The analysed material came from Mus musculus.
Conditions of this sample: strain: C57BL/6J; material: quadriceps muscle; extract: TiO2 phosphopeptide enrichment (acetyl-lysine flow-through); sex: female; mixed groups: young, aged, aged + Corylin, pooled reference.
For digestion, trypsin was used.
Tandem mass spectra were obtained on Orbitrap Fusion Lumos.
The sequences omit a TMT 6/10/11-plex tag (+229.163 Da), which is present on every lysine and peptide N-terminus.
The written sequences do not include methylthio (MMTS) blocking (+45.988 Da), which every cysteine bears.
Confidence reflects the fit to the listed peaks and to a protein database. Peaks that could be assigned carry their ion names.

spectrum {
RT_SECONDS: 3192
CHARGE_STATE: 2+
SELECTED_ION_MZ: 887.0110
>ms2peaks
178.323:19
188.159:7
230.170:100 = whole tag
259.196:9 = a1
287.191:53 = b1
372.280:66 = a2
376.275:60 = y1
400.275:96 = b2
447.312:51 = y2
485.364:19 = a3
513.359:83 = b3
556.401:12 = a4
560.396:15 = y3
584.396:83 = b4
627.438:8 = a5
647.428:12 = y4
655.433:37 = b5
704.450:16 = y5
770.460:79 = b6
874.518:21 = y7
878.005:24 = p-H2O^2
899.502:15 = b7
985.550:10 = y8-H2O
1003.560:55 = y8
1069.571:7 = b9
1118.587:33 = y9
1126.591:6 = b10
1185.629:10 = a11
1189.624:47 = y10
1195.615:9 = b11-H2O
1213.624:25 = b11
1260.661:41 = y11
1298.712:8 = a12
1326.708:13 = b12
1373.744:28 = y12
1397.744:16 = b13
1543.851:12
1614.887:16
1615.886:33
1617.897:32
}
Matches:
#1 GILAADES(-18.01)TGSIAK 0.60
#2 GILAADEST(-18.01)GSIAK 0.25